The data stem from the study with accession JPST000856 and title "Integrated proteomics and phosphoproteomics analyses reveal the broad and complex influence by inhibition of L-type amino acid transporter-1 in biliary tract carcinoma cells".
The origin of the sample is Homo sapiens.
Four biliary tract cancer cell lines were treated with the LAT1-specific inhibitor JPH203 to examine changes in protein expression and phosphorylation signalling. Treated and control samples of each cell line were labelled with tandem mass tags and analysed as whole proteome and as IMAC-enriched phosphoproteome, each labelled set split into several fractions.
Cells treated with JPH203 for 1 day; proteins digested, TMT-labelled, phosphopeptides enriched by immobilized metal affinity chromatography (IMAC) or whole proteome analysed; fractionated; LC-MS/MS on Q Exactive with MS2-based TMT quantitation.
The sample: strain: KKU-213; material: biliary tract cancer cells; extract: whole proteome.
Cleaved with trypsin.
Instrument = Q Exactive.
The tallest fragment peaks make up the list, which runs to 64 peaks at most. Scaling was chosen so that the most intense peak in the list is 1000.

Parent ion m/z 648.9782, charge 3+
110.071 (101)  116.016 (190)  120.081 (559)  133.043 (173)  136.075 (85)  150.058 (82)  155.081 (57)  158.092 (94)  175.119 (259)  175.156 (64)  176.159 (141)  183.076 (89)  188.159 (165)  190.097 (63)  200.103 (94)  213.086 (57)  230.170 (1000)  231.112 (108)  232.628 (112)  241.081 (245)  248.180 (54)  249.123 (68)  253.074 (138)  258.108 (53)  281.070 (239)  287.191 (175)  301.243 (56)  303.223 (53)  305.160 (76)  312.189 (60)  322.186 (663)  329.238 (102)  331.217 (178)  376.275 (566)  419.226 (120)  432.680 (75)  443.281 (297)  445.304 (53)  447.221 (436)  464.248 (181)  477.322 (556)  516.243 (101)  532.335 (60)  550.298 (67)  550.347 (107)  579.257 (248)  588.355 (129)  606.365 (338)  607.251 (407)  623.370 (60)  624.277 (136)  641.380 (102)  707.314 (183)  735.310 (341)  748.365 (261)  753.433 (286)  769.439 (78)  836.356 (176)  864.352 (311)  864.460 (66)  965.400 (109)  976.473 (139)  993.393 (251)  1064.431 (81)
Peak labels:
376.28 → y1 +K[+229.1629]
477.32 → y2 +T
606.37 → y3 +E
753.43 → y4 +F
287.19 → b1 +[+229.1629]-G
447.22 → b2 +C[+57.0215]
607.25 → b3 +C[+57.0215]
735.31 → b4 +Q
864.35 → b5 +E
993.39 → b6 +E
1064.43 → b7 +A
588.36 → y3-H2O
864.46 → y5-NH3
419.23 → a2
579.26 → a3
707.31 → a4
836.36 → a5
965.40 → a6
200.10 → internal AQ
258.11 → internal QE
120.08 → immonium F
133.04 → immonium C(cam)
230.17 → whole tag
Leading candidate: [+229.1629]-GC[+57.0215]C[+57.0215]QEEAQFETK[+229.1629]
Match probability: 99%
Other possibilities: none
Modified residues: a TMT 6/10/11-plex tag on the N-terminus, carbamidomethylation on C2, carbamidomethylation on C3 and a TMT 6/10/11-plex tag on K12 | Error: +0.2 ppm | Bond coverage: 11 of 11 | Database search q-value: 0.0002 | Protein match: Selenoprotein F (SELENOF, O60613) | Residues: 72-83 | Protein's organism: Homo sapiens | Order not fixed by the main ion series: none